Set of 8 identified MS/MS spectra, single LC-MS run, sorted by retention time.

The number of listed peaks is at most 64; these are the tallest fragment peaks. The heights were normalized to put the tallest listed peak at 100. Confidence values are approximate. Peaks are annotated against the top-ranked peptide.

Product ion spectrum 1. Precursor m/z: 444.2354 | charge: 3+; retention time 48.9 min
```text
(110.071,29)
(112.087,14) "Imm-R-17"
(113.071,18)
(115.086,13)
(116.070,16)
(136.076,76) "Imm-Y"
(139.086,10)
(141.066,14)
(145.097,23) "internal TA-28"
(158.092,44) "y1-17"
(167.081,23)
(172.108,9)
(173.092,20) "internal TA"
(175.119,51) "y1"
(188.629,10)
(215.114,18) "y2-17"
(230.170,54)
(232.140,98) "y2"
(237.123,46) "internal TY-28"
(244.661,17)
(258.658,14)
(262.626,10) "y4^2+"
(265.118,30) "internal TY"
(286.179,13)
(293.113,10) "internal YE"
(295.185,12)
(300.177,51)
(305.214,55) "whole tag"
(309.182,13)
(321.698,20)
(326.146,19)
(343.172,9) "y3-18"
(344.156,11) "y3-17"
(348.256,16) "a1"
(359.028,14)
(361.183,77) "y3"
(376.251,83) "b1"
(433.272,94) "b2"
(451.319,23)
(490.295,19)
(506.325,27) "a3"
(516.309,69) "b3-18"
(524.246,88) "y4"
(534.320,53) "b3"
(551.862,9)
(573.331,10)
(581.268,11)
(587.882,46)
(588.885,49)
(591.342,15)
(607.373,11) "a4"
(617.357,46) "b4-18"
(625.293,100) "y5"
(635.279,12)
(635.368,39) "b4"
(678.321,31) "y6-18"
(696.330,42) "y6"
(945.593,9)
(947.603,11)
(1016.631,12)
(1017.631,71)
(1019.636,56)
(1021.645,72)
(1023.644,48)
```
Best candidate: [TMTpro]-AGTTATYEGR
Probability correct: 99%

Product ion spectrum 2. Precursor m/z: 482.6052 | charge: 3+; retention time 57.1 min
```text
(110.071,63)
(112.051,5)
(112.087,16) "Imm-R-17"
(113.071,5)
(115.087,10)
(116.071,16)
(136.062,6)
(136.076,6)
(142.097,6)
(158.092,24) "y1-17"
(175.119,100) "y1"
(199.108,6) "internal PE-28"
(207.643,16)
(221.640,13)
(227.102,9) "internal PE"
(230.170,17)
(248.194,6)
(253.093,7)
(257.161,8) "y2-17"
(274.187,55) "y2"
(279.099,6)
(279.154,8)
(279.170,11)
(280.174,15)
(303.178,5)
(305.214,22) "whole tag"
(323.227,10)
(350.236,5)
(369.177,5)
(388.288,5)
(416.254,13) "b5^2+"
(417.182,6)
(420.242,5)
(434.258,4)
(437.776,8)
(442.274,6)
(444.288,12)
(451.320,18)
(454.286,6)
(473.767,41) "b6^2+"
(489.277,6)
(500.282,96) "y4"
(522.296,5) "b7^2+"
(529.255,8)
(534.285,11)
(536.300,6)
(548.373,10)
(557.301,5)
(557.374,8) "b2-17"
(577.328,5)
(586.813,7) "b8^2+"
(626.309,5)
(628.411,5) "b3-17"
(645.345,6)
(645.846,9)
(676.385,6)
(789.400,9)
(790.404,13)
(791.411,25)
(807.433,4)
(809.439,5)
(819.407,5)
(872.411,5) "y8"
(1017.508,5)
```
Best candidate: [TMTpro]-RLAADDPEVR
Probability correct: 99%

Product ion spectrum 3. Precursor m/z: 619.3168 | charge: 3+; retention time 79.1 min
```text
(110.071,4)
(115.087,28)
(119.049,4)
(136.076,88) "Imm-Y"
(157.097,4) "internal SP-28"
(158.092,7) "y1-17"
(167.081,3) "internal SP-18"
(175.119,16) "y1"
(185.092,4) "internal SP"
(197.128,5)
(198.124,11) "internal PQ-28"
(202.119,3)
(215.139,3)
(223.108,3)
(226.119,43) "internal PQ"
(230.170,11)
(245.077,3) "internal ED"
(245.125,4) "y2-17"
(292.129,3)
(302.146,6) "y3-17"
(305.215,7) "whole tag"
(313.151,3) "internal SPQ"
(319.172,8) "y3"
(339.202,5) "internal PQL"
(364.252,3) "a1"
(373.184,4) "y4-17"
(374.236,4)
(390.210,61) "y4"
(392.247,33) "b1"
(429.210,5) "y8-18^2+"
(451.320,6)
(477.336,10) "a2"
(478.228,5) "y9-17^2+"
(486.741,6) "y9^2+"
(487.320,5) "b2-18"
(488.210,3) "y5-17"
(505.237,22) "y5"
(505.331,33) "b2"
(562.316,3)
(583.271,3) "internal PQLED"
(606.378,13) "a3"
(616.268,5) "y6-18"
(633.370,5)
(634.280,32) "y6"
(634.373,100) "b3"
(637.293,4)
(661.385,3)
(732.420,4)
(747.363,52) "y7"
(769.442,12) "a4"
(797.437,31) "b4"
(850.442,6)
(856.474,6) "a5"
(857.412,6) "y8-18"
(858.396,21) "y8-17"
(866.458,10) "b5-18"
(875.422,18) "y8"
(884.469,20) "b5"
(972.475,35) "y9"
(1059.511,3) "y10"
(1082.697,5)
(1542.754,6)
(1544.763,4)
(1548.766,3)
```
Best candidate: [TMTpro]-SIEYSPQLEDAGSR
Probability correct: 99%

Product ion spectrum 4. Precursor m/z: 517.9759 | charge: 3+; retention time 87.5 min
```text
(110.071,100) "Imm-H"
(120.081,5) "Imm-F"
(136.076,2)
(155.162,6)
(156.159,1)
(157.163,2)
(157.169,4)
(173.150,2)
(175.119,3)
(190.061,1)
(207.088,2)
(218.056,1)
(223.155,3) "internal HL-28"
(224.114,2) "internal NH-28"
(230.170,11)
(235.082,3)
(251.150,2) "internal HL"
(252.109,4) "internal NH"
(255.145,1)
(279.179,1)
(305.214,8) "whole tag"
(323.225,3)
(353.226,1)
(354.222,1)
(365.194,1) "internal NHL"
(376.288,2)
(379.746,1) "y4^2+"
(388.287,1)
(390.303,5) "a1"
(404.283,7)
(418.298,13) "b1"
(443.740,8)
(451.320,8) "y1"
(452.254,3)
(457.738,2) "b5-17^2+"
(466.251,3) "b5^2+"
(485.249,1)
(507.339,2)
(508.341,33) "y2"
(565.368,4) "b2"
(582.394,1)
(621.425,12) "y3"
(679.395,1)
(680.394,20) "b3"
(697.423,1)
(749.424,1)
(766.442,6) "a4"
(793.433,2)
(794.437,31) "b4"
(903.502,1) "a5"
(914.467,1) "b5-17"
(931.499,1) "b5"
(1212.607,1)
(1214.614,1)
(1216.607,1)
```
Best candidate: [TMTpro]-LFDNHLGK[TMTpro]
Probability correct: 99%

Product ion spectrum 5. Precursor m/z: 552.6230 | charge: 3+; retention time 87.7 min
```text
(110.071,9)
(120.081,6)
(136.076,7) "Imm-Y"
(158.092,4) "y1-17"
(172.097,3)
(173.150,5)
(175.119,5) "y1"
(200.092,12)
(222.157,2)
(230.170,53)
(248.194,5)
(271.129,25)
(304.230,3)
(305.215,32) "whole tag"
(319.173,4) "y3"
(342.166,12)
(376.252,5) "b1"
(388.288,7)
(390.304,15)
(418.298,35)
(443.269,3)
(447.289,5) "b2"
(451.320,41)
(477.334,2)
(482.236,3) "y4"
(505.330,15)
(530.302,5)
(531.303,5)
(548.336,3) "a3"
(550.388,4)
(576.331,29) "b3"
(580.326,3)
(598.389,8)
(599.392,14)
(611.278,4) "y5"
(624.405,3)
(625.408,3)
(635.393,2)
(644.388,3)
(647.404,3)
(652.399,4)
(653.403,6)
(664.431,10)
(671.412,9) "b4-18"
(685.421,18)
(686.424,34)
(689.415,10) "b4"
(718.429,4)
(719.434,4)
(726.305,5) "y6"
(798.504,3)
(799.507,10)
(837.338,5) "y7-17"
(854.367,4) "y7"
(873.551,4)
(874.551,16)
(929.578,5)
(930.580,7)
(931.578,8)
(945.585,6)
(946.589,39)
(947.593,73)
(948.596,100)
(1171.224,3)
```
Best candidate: [TMTpro]-AAELLQDEYSGR
Probability correct: 90%

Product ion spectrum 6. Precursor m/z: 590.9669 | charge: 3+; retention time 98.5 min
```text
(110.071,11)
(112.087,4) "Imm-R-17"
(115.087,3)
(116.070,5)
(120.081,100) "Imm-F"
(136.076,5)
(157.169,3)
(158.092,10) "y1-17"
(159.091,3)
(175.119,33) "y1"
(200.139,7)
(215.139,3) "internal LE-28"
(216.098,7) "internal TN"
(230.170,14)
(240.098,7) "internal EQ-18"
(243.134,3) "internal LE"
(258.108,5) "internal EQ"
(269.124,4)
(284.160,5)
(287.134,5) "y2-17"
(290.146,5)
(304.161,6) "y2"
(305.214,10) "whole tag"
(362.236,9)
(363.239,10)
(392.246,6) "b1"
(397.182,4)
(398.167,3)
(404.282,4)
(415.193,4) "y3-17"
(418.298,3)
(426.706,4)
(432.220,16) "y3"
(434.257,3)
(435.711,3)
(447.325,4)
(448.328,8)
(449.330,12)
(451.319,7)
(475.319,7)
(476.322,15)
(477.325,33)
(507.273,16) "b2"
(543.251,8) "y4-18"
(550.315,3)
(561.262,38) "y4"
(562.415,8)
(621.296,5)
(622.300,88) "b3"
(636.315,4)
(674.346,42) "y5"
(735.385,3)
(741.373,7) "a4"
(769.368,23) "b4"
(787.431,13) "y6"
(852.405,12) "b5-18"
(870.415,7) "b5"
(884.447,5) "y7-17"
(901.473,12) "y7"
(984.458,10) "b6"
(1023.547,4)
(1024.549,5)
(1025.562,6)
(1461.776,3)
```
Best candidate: [TMTpro]-SDDFTNLLEQER
Probability correct: 99%

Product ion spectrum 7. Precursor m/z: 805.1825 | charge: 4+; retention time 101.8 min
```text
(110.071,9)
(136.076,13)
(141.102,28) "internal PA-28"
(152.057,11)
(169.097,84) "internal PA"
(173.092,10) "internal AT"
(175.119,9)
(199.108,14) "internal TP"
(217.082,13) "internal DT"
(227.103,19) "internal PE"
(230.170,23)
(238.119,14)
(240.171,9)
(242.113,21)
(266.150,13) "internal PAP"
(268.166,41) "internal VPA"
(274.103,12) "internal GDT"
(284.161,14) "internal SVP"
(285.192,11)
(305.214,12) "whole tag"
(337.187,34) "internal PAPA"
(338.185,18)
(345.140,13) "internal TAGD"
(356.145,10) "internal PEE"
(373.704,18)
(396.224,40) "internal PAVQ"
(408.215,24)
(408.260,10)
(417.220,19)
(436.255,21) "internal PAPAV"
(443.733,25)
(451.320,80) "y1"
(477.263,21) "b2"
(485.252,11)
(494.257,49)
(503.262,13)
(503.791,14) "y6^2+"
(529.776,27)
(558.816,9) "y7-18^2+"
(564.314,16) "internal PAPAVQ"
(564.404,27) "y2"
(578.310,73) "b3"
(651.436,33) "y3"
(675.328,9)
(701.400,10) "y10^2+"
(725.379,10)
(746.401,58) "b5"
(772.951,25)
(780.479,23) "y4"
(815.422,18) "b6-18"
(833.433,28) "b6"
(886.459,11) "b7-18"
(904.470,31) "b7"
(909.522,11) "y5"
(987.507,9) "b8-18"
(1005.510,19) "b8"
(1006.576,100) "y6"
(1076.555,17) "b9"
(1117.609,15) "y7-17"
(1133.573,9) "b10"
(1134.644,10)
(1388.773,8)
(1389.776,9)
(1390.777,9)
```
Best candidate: [TMTpro]-GDTPASATAGDTLSVPAPAVQPEESLK[TMTpro]
Probability correct: 99%

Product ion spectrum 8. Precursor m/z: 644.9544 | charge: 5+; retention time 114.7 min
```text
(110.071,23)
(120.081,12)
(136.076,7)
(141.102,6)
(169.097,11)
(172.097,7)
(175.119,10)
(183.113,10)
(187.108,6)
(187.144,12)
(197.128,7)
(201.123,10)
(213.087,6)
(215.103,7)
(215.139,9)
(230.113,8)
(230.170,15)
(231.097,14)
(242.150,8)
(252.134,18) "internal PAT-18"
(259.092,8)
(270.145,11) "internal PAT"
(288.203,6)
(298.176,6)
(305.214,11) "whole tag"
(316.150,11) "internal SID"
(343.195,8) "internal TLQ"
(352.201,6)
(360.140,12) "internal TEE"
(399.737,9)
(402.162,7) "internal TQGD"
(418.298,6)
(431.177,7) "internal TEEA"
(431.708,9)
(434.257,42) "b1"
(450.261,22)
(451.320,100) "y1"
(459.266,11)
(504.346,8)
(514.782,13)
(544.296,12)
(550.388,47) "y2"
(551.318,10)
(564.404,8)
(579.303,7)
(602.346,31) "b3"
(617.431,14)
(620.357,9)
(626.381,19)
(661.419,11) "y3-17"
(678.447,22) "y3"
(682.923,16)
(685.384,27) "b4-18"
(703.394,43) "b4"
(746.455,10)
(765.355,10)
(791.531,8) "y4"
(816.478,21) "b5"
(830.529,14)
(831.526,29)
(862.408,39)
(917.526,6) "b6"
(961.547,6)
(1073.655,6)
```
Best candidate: [TMTpro]-EPATITEEAVSIDVTQGDPATLQVK[TMTpro]
Probability correct: 90%

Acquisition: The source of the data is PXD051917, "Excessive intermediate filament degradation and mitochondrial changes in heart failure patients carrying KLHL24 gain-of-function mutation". This sample is of Homo sapiens origin. Peptides were produced with trypsin as the protease. The instrument in this experiment was Orbitrap Exploris 480; ions were fragmented by HCD.